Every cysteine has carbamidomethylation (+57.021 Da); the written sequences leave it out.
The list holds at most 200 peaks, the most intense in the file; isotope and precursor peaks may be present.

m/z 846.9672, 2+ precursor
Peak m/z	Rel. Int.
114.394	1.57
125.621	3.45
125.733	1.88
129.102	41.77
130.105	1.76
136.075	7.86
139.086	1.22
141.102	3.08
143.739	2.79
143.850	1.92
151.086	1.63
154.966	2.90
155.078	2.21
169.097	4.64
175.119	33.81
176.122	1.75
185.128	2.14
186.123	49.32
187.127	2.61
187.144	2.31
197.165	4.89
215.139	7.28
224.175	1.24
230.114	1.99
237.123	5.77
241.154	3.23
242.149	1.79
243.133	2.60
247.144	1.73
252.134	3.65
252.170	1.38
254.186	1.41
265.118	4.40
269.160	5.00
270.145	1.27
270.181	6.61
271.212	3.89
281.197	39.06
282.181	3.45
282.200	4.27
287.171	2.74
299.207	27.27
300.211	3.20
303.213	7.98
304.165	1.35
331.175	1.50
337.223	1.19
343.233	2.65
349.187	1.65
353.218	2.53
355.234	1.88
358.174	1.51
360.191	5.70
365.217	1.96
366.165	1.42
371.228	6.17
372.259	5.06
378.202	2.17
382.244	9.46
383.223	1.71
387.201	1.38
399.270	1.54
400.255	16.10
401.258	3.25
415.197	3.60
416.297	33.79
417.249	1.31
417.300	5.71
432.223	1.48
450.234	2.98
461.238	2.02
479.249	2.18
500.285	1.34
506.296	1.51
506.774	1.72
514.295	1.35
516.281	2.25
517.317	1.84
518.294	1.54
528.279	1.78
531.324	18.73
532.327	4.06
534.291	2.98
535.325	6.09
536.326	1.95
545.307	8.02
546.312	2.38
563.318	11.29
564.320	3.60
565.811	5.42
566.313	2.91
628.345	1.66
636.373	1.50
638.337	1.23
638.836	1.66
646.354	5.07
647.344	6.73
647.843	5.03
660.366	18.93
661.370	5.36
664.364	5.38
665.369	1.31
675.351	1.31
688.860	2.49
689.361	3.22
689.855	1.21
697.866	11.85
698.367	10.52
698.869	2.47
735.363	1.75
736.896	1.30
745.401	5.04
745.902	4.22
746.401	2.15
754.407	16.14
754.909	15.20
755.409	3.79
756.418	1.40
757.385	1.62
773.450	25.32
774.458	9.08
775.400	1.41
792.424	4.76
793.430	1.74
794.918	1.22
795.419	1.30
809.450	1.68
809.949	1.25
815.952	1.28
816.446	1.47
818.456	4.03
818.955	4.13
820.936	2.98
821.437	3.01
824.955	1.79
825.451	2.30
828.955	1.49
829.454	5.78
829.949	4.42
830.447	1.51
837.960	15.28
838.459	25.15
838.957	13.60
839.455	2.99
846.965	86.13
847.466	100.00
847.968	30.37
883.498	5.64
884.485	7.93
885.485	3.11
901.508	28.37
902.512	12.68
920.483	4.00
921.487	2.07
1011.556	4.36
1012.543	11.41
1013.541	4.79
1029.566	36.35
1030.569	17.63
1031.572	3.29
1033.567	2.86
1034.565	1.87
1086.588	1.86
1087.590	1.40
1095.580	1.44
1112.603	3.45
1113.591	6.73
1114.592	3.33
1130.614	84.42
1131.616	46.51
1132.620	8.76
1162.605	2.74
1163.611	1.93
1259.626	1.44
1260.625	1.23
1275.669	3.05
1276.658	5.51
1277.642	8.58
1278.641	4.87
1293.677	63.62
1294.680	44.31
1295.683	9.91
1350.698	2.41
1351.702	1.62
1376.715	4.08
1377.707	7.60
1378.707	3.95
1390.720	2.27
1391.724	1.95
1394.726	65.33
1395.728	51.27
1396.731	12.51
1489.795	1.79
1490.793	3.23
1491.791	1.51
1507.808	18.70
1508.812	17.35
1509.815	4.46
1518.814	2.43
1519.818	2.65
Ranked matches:
1. GKLTYTQQLEDLKR - very strong, 99%
Elemental formula: C74H125N21O24
Theoretical neutral mass: 1691.9206 Da
Precursor mass error: -0.5 ppm
Share of listed intensity explained: 88%
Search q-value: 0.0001
Species: Homo sapiens
Stretches of unproven order: none
Fragment annotation:
m/z 136.075: immonium Y
m/z 169.097: b2-NH3
m/z 175.119: y1
m/z 176.122: y1 13C
m/z 186.123: b2
m/z 187.127: b2 13C
m/z 187.144: int(LT-CO)
m/z 215.139: int(LT)
m/z 230.114: int(TQ)
m/z 237.123: int(TY-CO)
m/z 242.149: int(QL)
m/z 243.133: int(LE)
m/z 265.118: int(TY)
m/z 271.212: a3
m/z 281.197: b3-H2O
m/z 282.181: b3-NH3
m/z 282.200: b3-H2O 13C
m/z 299.207: b3
m/z 300.211: b3 13C
m/z 303.213: y2
m/z 343.233: int(KLT)
m/z 358.174: int(TQQ)
m/z 360.191: int(LTY-H2O)
m/z 366.165: int(TYT)
m/z 372.259: a4
m/z 378.202: int(LTY)
m/z 382.244: b4-H2O
m/z 399.270: y3-NH3
m/z 400.255: b4
m/z 401.258: b4 13C
m/z 416.297: y3
m/z 417.300: y3 13C
m/z 479.249: int(LTYT)
m/z 506.296: int(KLTY)
m/z 506.774: y8-NH3(2+)
m/z 514.295: y4-NH3
m/z 531.324: y4
m/z 532.327: y4 13C
m/z 535.325: a5
m/z 536.326: a5 13C
m/z 545.307: b5-H2O
m/z 546.312: b5-H2O 13C
m/z 563.318: b5
m/z 564.320: b5 13C
m/z 565.811: y9(2+)
m/z 566.313: y9(2+) 13C
m/z 636.373: a6
m/z 638.337: y10-H2O(2+)
m/z 638.836: y10-H2O(2+) 13C
m/z 646.354: b6-H2O
m/z 647.344: y10(2+)
m/z 647.843: y10(2+) 13C
m/z 660.366: y5
m/z 661.370: y5 13C
m/z 664.364: b6
m/z 665.369: b6 13C
m/z 688.860: y11-H2O(2+)
m/z 689.361: y11-H2O(2+) 13C
m/z 697.866: y11(2+)
m/z 698.367: y11(2+) 13C
m/z 698.869: y11(2+) 13C2
m/z 745.401: y12-H2O(2+)
m/z 745.902: y12-H2O(2+) 13C
m/z 746.401: y12-H2O(2+) 13C2
m/z 754.407: y12(2+)
m/z 754.909: y12(2+) 13C
m/z 755.409: y12(2+) 13C2
m/z 773.450: y6
m/z 774.458: y6 13C
m/z 775.400: b7-NH3
m/z 792.424: b7
m/z 793.430: b7 13C
m/z 809.450: y13-H2O(2+)
m/z 809.949: y13-H2O(2+) 13C
m/z 818.456: y13(2+)
m/z 818.955: y13(2+) 13C
m/z 837.960: p-H2O(2+)
m/z 838.459: p-NH3(2+)
m/z 838.957: p-NH3(2+) 13C
m/z 839.455: p-NH3(2+) 13C2
m/z 846.965: p(2+)
m/z 847.466: p(2+) 13C
m/z 847.968: p(2+) 13C2
m/z 883.498: y7-H2O
m/z 884.485: y7-NH3
m/z 885.485: y7-NH3 13C
m/z 901.508: y7
m/z 902.512: y7 13C
m/z 920.483: b8
m/z 921.487: b8 13C
m/z 1011.556: y8-H2O
m/z 1012.543: y8-NH3
m/z 1013.541: y8-NH3 13C
m/z 1029.566: y8
m/z 1030.569: y8 13C
m/z 1031.572: y8 13C2
m/z 1033.567: b9
m/z 1034.565: b9 13C
m/z 1112.603: y9-H2O
m/z 1113.591: y9-NH3
m/z 1114.592: y9-NH3 13C
m/z 1130.614: y9
m/z 1131.616: y9 13C
m/z 1132.620: y9 13C2
m/z 1162.605: b10
m/z 1163.611: b10 13C
m/z 1259.626: b11-H2O
m/z 1260.625: b11-H2O 13C
m/z 1275.669: y10-H2O
m/z 1276.658: y10-NH3
m/z 1277.642: b11
m/z 1278.641: b11 13C
m/z 1293.677: y10
m/z 1294.680: y10 13C
m/z 1295.683: y10 13C2
m/z 1376.715: y11-H2O
m/z 1377.707: y11-NH3
m/z 1378.707: y11-NH3 13C
m/z 1390.720: b12
m/z 1391.724: b12 13C
m/z 1394.726: y11
m/z 1395.728: y11 13C
m/z 1396.731: y11 13C2
m/z 1489.795: y12-H2O
m/z 1490.793: y12-NH3
m/z 1491.791: y12-NH3 13C
m/z 1507.808: y12
m/z 1508.812: y12 13C
m/z 1509.815: y12 13C2
m/z 1518.814: b13
m/z 1519.818: b13 13C

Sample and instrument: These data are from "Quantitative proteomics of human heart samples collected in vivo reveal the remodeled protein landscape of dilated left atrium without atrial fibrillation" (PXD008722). Derived from Homo sapiens. Recorded for this sample: material: right atrium biopsy; clinical group: mitral valve regurgitation; fraction: 3. The proteins had been digested by trypsin. Acquisition: HCD on Q Exactive.